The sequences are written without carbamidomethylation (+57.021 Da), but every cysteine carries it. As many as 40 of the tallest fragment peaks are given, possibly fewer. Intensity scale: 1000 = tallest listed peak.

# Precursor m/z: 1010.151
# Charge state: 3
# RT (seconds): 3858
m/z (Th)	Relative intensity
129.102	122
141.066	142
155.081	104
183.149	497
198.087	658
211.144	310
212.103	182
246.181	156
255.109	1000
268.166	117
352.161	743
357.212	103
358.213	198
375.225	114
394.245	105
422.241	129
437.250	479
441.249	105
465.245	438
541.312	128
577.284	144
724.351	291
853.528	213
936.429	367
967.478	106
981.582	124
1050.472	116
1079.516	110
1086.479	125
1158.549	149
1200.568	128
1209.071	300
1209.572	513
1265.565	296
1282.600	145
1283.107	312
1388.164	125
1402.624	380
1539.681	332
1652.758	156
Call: [Carbamyl]-PGGPLFTSAAYTAVLHHSQNPDFSDEVK [99%]
Modified residues: carbamylation on the N-terminus; Formula: C135H198N36O44; Backbone bonds with an ion: 18 of 27; Protein: Dedicator of cytokinesis protein 10 (DOCK10, Q96BY6); Position in protein: 720-747; Neutral mass: 3027.431 Da; Residues the ladder does not order: S8-A9, A10-V14, S18-Q19, P21-D22, S24-D25, V27-K28
Peak labels: 246.181 y2; 375.225 y3; 577.284 y5; 724.351 y6; 936.429 y8; 1050.472 y9; 1265.565 y11; 1402.624 y12; 1539.681 y13; 1652.758 y14; 1079.516 y19 2+; 1158.549 y21 2+; 1209.071 y22 2+; 1282.600 y23 2+; 141.066 b1; 198.087 b2; 255.109 b3; 352.161 b4; 465.245 b5; 129.102 y1-H2O; 357.212 y3-H2O; 1200.568 y22-NH3 2+; 437.250 a5; 155.081 internal-GP; 183.149 internal-PL-CO; 211.144 internal-PL; 212.103 internal-NP; 268.166 internal-GPL; 358.213 internal-PLF; 1209.572 y22 2+ iso1; 1283.107 y23 2+ iso1

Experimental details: The material is from Homo sapiens. Experimental condition: clinical group: histologically normal; time: adult; material: CD4+ T cells; extract: basic reversed-phase peptide fractionation; method: basic reversed-phase fractionation, LTQ Orbitrap Elite; fraction: 14. The proteins were cleaved with trypsin. For these spectra the fragmentation method was HCD.